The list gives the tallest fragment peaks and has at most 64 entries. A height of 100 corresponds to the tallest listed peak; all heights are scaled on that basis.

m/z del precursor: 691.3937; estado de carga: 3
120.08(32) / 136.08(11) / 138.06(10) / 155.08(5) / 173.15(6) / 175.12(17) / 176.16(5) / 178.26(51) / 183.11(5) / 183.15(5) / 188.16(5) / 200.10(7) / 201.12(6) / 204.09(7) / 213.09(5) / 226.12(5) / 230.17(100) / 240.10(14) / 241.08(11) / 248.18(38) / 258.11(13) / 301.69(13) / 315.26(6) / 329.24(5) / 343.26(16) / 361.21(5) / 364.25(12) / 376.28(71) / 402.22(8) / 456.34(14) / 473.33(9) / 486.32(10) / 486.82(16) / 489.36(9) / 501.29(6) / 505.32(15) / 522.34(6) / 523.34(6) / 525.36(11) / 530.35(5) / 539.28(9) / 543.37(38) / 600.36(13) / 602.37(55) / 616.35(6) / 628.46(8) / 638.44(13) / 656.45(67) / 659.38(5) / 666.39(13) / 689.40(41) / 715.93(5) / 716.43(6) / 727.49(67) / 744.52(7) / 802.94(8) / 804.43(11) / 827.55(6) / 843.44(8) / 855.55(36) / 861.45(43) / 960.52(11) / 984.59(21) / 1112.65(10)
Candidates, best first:
#1 [TMT6plex]-ILSLAQEQVGDSPEK[TMT6plex] (prob. 99%)
Mods: a TMT 6/10/11-plex tag on the N-terminus and a TMT 6/10/11-plex tag on K15
Chemical formula: C85[13C]8H156N20[15N]2O30
Precursor mass error: +1.2 ppm
Share of listed intensity explained: 66%
Backbone bonds with an ion: 14 of 14
Neutral mass: 2071.159 Da
Order taken from the database: none
Peak identities:
376.28	y1
505.32	y2
602.37	y3
301.69	y3++
689.40	y4
804.43	y5
861.45	y6
960.52	y7
343.26	b1
456.34	b2
543.37	b3
656.45	b4
727.49	b5
855.55	b6
984.59	b7
1112.65	b8
843.44	y6-H2O
525.36	b3-H2O
638.44	b4-H2O
315.26	a1
628.46	a4
827.55	a6
183.11	internal LS-H2O
200.10	internal AQ
201.12	internal LS
240.10	internal QE-H2O
258.11	internal QE
230.17	tag ion

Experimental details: The biological material was derived from Cricetulus griseus. Sample conditions: tmt channels: CHO-K1-IgG cells, CHL-YN-IgG cells, lung tissue (triplicates); fraction: 12. The proteins were cleaved with trypsin. The spectra come from Orbitrap Fusion Lumos, and fragmentation was by HCD.